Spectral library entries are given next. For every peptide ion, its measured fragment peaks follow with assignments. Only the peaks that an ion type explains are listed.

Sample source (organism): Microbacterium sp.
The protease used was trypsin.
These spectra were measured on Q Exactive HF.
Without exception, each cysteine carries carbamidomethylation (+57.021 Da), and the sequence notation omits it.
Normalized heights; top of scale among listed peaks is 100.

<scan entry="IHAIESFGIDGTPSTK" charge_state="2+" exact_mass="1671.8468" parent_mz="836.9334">
<m_z>129.10 130.09 147.11 157.13 181.11 185.13 209.10 223.16 230.15 248.16 251.15 286.14 304.18 322.19 335.19 407.28 414.24 432.25 435.27 451.23 533.29 564.32 572.31 590.32 633.33 651.35 687.33 705.34 780.40 798.41 818.42 855.44 857.44 875.45 968.52 1022.52 1083.54 1091.53 1109.55 1140.57 1220.58 1223.60 1238.59 1241.62 1333.66 1351.68 1404.70 1422.71</m_z>
<RelativeIntensity>4 2 4 2 4 2 16 17 3 7 100 1 7 84 3 6 5 50 12 6 3 7 4 19 2 3 2 11 6 3 3 5 1 14 3 9 2 2 18 1 6 3 23 4 2 21 6 44</RelativeIntensity>
<annotation>"y1-H2O+" "y1-NH3+" "y1+" "AI-CO internal" "HA-CO internal" "AI internal" "HA internal" "a2+" "y2-H2O+" "y2+" "b2+" "GID internal" "b3-H2O+" "b3+" "y3+" "a4+" "y4-H2O+" "y4+" "b4+" "HAIE internal" "y5+" "b5+" "y6-H2O+" "y6+" "b6-H2O+" "b6+" "y7-H2O+" "y7+" "y15++" "b7+" "y8+" "b8+" "y9-H2O+" "y9+" "b9+" "y10+" "b10+" "y11-H2O+" "y11+" "b11+" "y12-H2O+" "b12-H2O+" "y12+" "b12+" "y13-H2O+" "y13+" "y14-H2O+" "y14+"</annotation>
</scan>
Match confidence: 0.99